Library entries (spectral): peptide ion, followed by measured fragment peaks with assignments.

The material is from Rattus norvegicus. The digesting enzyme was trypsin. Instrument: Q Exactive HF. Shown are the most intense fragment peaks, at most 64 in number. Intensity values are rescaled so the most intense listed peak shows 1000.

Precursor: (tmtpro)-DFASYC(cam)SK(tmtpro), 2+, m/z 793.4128
1. 1585.818 Th, 1000 [parent]
2. 1424.680 Th, 773
3. 1429.695 Th, 672
4. 1428.692 Th, 218
5. 420.241 Th, 208 [b1]
6. 698.383 Th, 162 [y3]
7. 638.347 Th, 157 [b3]
8. 948.477 Th, 155 [y5]
9. 725.379 Th, 142 [b4]
10. 1166.583 Th, 133 [y7]
11. 230.170 Th, 118
12. 538.352 Th, 111 [y2]
13. 861.445 Th, 107 [y4]
14. 1411.677 Th, 106
15. 888.442 Th, 100 [b5]
16. 567.310 Th, 99 [b2]
17. 451.320 Th, 94 [y1]
18. 1048.473 Th, 86 [b6]
19. 1018.512 Th, 75
20. 1281.611 Th, 74
21. 305.214 Th, 74 [whole tag]
22. 1356.656 Th, 63
23. 1406.664 Th, 60
24. 233.180 Th, 55
25. 870.431 Th, 53 [b5-H2O]
26. 860.445 Th, 52 [a5]
27. 1353.644 Th, 50
28. 1135.504 Th, 48 [b7]
29. 1020.476 Th, 44 [a6]
30. 1567.807 Th, 44
31. 1153.514 Th, 43
32. 1006.449 Th, 37
33. 539.314 Th, 34 [a2]
34. 697.384 Th, 33 [a4]
35. 707.368 Th, 32 [b4-H2O]
36. 1454.683 Th, 30
37. 1011.464 Th, 28
38. 610.352 Th, 27 [a3]
39. 388.288 Th, 26
40. 232.177 Th, 24
41. 1395.667 Th, 24
42. 1126.488 Th, 20
43. 1399.668 Th, 19
44. 1201.536 Th, 19
45. 110.071 Th, 19
46. 957.465 Th, 18
47. 1192.505 Th, 17
48. 323.225 Th, 17
49. 788.340 Th, 17
50. 1107.507 Th, 15 [a7]
51. 705.324 Th, 14
52. 842.437 Th, 14
53. 173.149 Th, 14
54. 1152.532 Th, 13
55. 700.308 Th, 13
56. 1044.498 Th, 13
57. 791.354 Th, 13
58. 1265.537 Th, 11
59. 348.256 Th, 11
60. 1275.583 Th, 10
61. 1198.526 Th, 10
Probability correct: 99%

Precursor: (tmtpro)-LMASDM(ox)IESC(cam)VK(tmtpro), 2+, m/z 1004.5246
1. 1944.043 Th, 1000
2. 1788.924 Th, 505
3. 1783.907 Th, 311
4. 451.320 Th, 266 [y1]
5. 822.435 Th, 261 [b5]
6. 418.299 Th, 259 [b1]
7. 138.055 Th, 258
8. 797.452 Th, 189 [y4]
9. 549.339 Th, 174 [b2]
10. 1852.920 Th, 173
11. 204.087 Th, 165
12. 926.495 Th, 144 [y5]
13. 230.170 Th, 128
14. 620.376 Th, 128 [b3]
15. 1122.616 Th, 114 [y7-CH4SO]
16. 710.419 Th, 111 [y3]
17. 305.215 Th, 103 [whole tag]
18. 1147.601 Th, 103 [b8-CH4SO]
19. 1526.752 Th, 93 [y11-CH4SO]
20. 168.066 Th, 88
21. 390.304 Th, 86 [a1]
22. 550.388 Th, 83 [y2]
23. 1847.907 Th, 80
24. 1324.677 Th, 79 [y9-CH4SO]
25. 905.472 Th, 72 [b6-CH4SO]
26. 1018.558 Th, 68 [b7-CH4SO]
27. 969.471 Th, 66 [b6]
28. 707.408 Th, 66 [b4]
29. 1039.578 Th, 64 [y6]
30. 1926.032 Th, 59
31. 186.076 Th, 59
32. 1770.910 Th, 58
33. 323.225 Th, 57
34. 1211.599 Th, 52 [b8]
35. 110.071 Th, 51
36. 964.551 Th, 49
37. 233.180 Th, 48
38. 1887.982 Th, 48
39. 1082.558 Th, 47 [b7]
40. 1493.730 Th, 45 [b11-CH4SO]
41. 851.461 Th, 42
42. 1234.634 Th, 42 [b9-CH4SO]
43. 1715.882 Th, 42
44. 1396.715 Th, 41
45. 1237.644 Th, 38 [y8-CH4SO]
46. 794.443 Th, 37 [a5]
47. 1639.836 Th, 37
48. 1388.671 Th, 35 [y9]
49. 1395.701 Th, 35
50. 1765.892 Th, 34
51. 1990.030 Th, 34
52. 366.140 Th, 32
53. 144.066 Th, 30
54. 274.092 Th, 29
55. 1186.612 Th, 29 [y7]
56. 1712.876 Th, 28
57. 1298.627 Th, 28 [b9]
58. 1590.748 Th, 28 [y11]
59. 997.512 Th, 27
60. 1303.650 Th, 27
61. 232.177 Th, 26
62. 1376.651 Th, 24
63. 388.288 Th, 24
64. 1466.725 Th, 23
Probability correct: 99%

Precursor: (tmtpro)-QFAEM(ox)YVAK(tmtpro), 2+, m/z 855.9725
1. 1646.941 Th, 1000
2. 1490.819 Th, 533
3. 1485.804 Th, 483
4. 1710.935 Th, 312 [parent]
5. 451.320 Th, 250 [y1]
6. 433.273 Th, 246 [b1]
7. 522.357 Th, 239 [y2]
8. 780.421 Th, 228 [b4]
9. 1125.591 Th, 167 [b7-CH4SO]
10. 1026.521 Th, 150 [b6-CH4SO]
11. 972.511 Th, 136
12. 651.379 Th, 134 [b3]
13. 863.458 Th, 120 [b5-CH4SO]
14. 1549.797 Th, 120
15. 580.340 Th, 114 [b2]
16. 621.426 Th, 114 [y3]
17. 230.170 Th, 114
18. 1552.808 Th, 114
19. 867.526 Th, 111 [y5-CH4SO]
20. 1196.628 Th, 107 [b8-CH4SO]
21. 784.489 Th, 105 [y4]
22. 1214.675 Th, 103 [y8-CH4SO]
23. 1555.816 Th, 100
24. 305.214 Th, 98 [whole tag]
25. 1189.588 Th, 81 [b7]
26. 1090.521 Th, 80 [b6]
27. 732.494 Th, 76
28. 1067.607 Th, 75 [y7-CH4SO]
29. 996.569 Th, 72 [y6-CH4SO]
30. 233.180 Th, 67
31. 927.457 Th, 65 [b5]
32. 752.427 Th, 60 [a4]
33. 1472.802 Th, 59
34. 1260.630 Th, 55 [b8]
35. 552.345 Th, 53 [a2]
36. 294.156 Th, 51
37. 405.278 Th, 50 [a1]
38. 1581.843 Th, 49
39. 195.088 Th, 43
40. 780.956 Th, 43
41. 1468.786 Th, 43
42. 1695.915 Th, 42
43. 388.288 Th, 41
44. 1278.673 Th, 40 [y8]
45. 276.146 Th, 37
46. 749.485 Th, 37
47. 1421.711 Th, 35
48. 998.526 Th, 34
49. 1342.733 Th, 33
50. 790.426 Th, 32
51. 1417.757 Th, 32
52. 900.422 Th, 31
53. 1020.638 Th, 30
54. 1414.768 Th, 30
55. 1131.604 Th, 28 [y7]
56. 1097.596 Th, 28
57. 803.531 Th, 28
58. 1629.912 Th, 27
59. 931.525 Th, 26 [y5]
60. 110.071 Th, 26
61. 1060.567 Th, 25 [y6]
62. 1416.881 Th, 25
63. 1534.785 Th, 24
64. 719.445 Th, 24
Probability correct: 99%

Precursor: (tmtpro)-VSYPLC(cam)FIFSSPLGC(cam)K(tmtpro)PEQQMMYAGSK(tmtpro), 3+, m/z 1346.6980
1. 4039.083 Th, 1000
2. 654.379 Th, 831 [b3]
3. 404.283 Th, 545 [b1]
4. 2433.260 Th, 529 [y16]
5. 595.374 Th, 490 [y3]
6. 1573.768 Th, 425 [y11]
7. 666.411 Th, 422 [y4]
8. 491.315 Th, 394 [b2]
9. 1171.615 Th, 386 [b7]
10. 829.475 Th, 365 [y5]
11. 1284.700 Th, 357 [b8]
12. 1024.547 Th, 337 [b6]
13. 864.516 Th, 335 [b5]
14. 2223.122 Th, 301 [y14]
15. 2465.324 Th, 257 [b16]
16. 960.515 Th, 255 [y6]
17. 626.384 Th, 250 [a3]
18. 305.215 Th, 228 [whole tag]
19. 636.368 Th, 223 [b3-H2O]
20. 3881.961 Th, 207
21. 1091.554 Th, 207 [y7]
22. 451.320 Th, 205 [y1]
23. 2520.292 Th, 196 [y17]
24. 230.170 Th, 180
25. 376.288 Th, 169 [a1]
26. 2006.071 Th, 164 [y12]
27. 1431.769 Th, 161 [b9]
28. 2754.393 Th, 154 [y19]
29. 2607.325 Th, 145 [y18]
30. 538.352 Th, 140 [y2]
31. 4021.069 Th, 134
32. 933.537 Th, 133
33. 3385.713 Th, 132
34. 3877.951 Th, 125
35. 1080.606 Th, 124
36. 388.288 Th, 124
37. 1587.817 Th, 111
38. 860.499 Th, 110 [int. PLGC(cam)K(tmtpro)]
39. 1518.800 Th, 108 [b10]
40. 233.180 Th, 106
41. 1605.826 Th, 100 [b11]
42. 120.081 Th, 94 [immonium F]
43. 518.243 Th, 89 [int. PLC(cam)F]
44. 2166.101 Th, 86 [y13]
45. 631.328 Th, 85 [int. PLC(cam)FI]
46. 371.174 Th, 75 [int. PLC(cam)]
47. 1143.621 Th, 75 [a7]
48. 751.434 Th, 74 [b4]
49. 2947.533 Th, 72 [b20]
50. 1220.610 Th, 66
51. 2867.484 Th, 63 [y20]
52. 996.551 Th, 62 [a6]
53. 2374.317 Th, 62
54. 778.396 Th, 61 [int. PLC(cam)FIF]
55. 836.521 Th, 60 [a5]
56. 2416.242 Th, 54 [y16-NH3]
57. 1348.675 Th, 51
58. 1181.633 Th, 50
59. 1034.563 Th, 48
60. 473.305 Th, 47 [b2-H2O]
61. 2691.431 Th, 46 [b18]
62. 1219.619 Th, 45 [y8]
63. 2819.476 Th, 44 [b19]
64. 947.536 Th, 44
Probability correct: 99%

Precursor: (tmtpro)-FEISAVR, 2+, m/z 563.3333
1. 1125.658 Th, 1000 [parent]
2. 970.540 Th, 851
3. 965.523 Th, 780
4. 968.534 Th, 608
5. 964.523 Th, 340
6. 175.119 Th, 306 [y1]
7. 996.530 Th, 174
8. 120.081 Th, 164 [immonium F]
9. 451.320 Th, 163
10. 947.498 Th, 148
11. 852.478 Th, 129 [b5]
12. 545.341 Th, 128 [y5]
13. 581.326 Th, 125 [b2]
14. 781.441 Th, 117 [b4]
15. 953.518 Th, 115
16. 707.372 Th, 92
17. 694.408 Th, 71 [b3]
18. 763.432 Th, 65 [b4-H2O]
19. 305.215 Th, 61 [whole tag]
20. 110.071 Th, 61
21. 896.495 Th, 59
22. 230.170 Th, 58
23. 136.076 Th, 55
24. 893.485 Th, 55
25. 834.468 Th, 53 [b5-H2O]
26. 952.515 Th, 52
27. 257.161 Th, 51 [y2-NH3]
28. 580.361 Th, 50
29. 158.092 Th, 48 [y1-NH3]
30. 465.245 Th, 47
31. 433.274 Th, 44
32. 452.283 Th, 43 [b1]
33. 578.328 Th, 42
34. 760.416 Th, 39
35. 233.165 Th, 39
36. 951.515 Th, 36
37. 821.453 Th, 35
38. 681.320 Th, 35
39. 611.424 Th, 33
40. 674.384 Th, 33 [y6]
41. 950.508 Th, 32
42. 233.180 Th, 31
43. 548.334 Th, 30
44. 993.520 Th, 30
45. 116.071 Th, 28
46. 323.226 Th, 27
47. 552.367 Th, 27
48. 432.256 Th, 27 [y4]
49. 382.219 Th, 26
50. 606.342 Th, 26
51. 554.328 Th, 24 [parent-H2O++]
52. 878.473 Th, 24
53. 531.318 Th, 24
54. 142.098 Th, 21
55. 824.485 Th, 21 [a5]
56. 508.341 Th, 20
57. 207.113 Th, 19
58. 115.087 Th, 19
59. 345.225 Th, 19 [y3]
60. 388.288 Th, 18
61. 440.283 Th, 18
62. 550.389 Th, 18
63. 274.188 Th, 18 [y2]
64. 875.464 Th, 17
Probability correct: 99%